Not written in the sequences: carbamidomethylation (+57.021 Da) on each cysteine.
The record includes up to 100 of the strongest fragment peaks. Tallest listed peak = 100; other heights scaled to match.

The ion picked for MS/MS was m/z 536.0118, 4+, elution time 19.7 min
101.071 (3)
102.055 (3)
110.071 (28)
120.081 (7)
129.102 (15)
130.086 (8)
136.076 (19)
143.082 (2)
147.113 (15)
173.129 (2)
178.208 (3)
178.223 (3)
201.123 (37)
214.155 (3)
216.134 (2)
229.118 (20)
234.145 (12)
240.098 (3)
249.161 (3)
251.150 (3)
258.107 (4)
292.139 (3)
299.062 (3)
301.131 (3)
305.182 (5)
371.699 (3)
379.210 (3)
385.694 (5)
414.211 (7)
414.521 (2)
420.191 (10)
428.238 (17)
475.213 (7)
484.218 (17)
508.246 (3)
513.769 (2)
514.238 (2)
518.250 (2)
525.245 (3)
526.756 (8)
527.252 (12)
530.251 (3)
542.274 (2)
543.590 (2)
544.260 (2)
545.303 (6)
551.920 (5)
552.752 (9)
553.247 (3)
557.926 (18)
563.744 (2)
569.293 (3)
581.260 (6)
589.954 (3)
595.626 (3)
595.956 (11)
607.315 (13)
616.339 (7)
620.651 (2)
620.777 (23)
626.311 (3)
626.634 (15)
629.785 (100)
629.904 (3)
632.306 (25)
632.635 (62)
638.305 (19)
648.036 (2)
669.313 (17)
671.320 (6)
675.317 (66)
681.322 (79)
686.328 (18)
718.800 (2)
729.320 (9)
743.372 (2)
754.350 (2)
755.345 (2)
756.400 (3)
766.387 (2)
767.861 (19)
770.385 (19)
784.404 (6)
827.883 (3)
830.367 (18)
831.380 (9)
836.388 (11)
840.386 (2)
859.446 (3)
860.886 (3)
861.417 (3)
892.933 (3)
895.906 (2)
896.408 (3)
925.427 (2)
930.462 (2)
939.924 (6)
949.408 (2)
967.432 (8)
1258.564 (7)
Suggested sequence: VEQLHYIPGHHTCYTASK (confidence 0.99)
Share of listed intensity explained: 64%
Bond coverage: 16 of 17
Termini: one end was not made by the enzyme
Annotation:
* 147.11 = y1
* 234.15 = y2
* 305.18 = y3
* 569.29 = y5
* 729.32 = y6
* 830.37 = y7
* 967.43 = y8
* 484.22 = y8(2+)
* 552.75 = y9(2+)
* 581.26 = y10(2+)
* 1258.56 = y11
* 629.79 = y11(2+)
* 420.19 = y11(3+)
* 686.33 = y12(2+)
* 767.86 = y13(2+)
* 836.39 = y14(2+)
* 557.93 = y14(3+)
* 892.93 = y15(2+)
* 595.63 = y15(3+)
* 638.31 = y16(3+)
* 681.32 = y17(3+)
* 229.12 = b2
* 607.32 = b5
* 770.39 = b6
* 385.69 = b6(2+)
* 129.10 = y1-18
* 130.09 = y1-17
* 216.13 = y2-18
* 949.41 = y8-18
* 475.21 = y8-18(2+)
* 620.78 = y11-18(2+)
* 827.88 = y14-17(2+)
* 201.12 = a2
* 240.10 = int EQ-18
* 251.15 = int LH
* 258.11 = int EQ
* 292.14 = int PGH
* 301.13 = int HY
* 379.21 = int QLH
* 414.21 = int LHY
* 508.25 = int EQLH
* 530.25 = int PGHHT
* 542.27 = int QLHY
* 101.07 = imm(Q)
* 102.06 = imm(E)
* 110.07 = imm(H)
* 136.08 = imm(Y)
* 553.25 = y9(2+) M+1
* 831.38 = y7 M+1

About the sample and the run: Recorded for this sample: run type: standard; material: synthetic tryptic peptide pool. The instrument was Orbitrap Fusion ETD, and the fragmentation method was HCD. Sample: chemically synthesised peptides.